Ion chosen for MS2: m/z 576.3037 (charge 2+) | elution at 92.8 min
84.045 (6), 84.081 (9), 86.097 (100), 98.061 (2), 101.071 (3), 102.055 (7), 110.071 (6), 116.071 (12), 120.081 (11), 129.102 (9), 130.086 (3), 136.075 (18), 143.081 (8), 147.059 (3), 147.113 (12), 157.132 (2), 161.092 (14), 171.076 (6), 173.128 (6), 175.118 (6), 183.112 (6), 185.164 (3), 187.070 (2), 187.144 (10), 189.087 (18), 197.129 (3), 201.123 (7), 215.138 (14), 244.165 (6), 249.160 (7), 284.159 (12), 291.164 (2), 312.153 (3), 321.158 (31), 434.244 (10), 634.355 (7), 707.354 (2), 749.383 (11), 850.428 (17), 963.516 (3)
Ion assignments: y1 at 147.11; y2 at 321.16; y3 at 434.24; y5 at 634.36; y6 at 749.38; y7 at 850.43; y8 at 963.52; b2 at 189.09; y1-H2O at 129.10; y1-NH3 at 130.09; b2-H2O at 171.08; b3-H2O at 284.16; a2 at 161.09; int. SL-CO at 173.13; int. SL-H2O at 183.11; int. TL-CO at 187.14; int. TL-H2O at 197.13; int. SL at 201.12; int. TL at 215.14; imm. K-NH3 at 84.08; imm. L/I at 86.10
Rank 1: STLTDSLIC(pam)K - 90%
Molecular formula: C48H86N12O18S; Theoretical neutral mass: 1150.5904 Da; Bonds covered: 7 of 9; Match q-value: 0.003; Order not shown by the fragments: S1-T2, S6-L7

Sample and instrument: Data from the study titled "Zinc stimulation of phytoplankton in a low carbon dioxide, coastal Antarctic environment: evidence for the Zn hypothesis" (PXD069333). The sample: organism: marine phytoplankton community (marine metagenome); material: seawater particulate biomass on GFF filter; setting: coastal Antarctic surface ocean, shipboard incubation; treatment: zinc. The digesting enzyme was trypsin. The data come from Orbitrap Fusion.